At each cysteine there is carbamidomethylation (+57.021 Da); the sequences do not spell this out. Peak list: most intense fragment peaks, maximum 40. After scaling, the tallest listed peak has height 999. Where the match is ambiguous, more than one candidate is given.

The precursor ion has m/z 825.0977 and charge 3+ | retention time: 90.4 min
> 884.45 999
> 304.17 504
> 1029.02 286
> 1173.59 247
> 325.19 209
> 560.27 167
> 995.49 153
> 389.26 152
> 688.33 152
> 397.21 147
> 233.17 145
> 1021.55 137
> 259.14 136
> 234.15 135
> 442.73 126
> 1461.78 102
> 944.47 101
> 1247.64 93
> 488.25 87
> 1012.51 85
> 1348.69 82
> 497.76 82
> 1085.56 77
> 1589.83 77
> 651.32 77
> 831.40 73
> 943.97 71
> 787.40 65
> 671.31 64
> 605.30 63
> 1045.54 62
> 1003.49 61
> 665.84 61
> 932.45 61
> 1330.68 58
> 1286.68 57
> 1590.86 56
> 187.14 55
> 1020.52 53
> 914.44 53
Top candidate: VGFIGLYRDPETLQPVQYYSK
Confidence in the match: very strong
Calculated mass: 2472.2689 Da; Precursor error: +1.0 ppm; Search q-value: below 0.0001; Protein match: Uracil phosphoribosyltransferase (upp, A1B467); Position in protein: 99-119; Protein's organism: Paracoccus denitrificans
Marked peaks: 234.15 y2 +SK | 397.21 y3 +Y | 560.27 y4 +Y | 688.33 y5 +Q | 787.40 y6 +V | 884.45 y7 +P | 442.73 y7²⁺ | 1012.51 y8 +Q | 943.97 y15²⁺ | 1029.02 y17²⁺ +GL | 1085.56 y18²⁺ +I | 304.17 b3 +VGF | 1021.55 b9 | 1247.64 b11 +PE | 1348.69 b12 +T | 1461.78 b13 +L | 1589.83 b14 +Q | 671.31 y5-NH3 | 995.49 y8-NH3 | 497.76 y8-H2O²⁺ | 1020.52 y17-NH3²⁺ | 1330.68 b12-H2O | 665.84 b12-H2O²⁺ | 325.19 int QPV | 651.32 int PVQYY | 944.47 y15²⁺+i

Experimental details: Source species: Paracoccus denitrificans PD1222. The sample: strain: PD1222; material: cells; time: mid-exponential phase; extract: SDS lysate, tryptic peptides (SP3). Digestion of the proteins employed trypsin. Instrument = Q Exactive.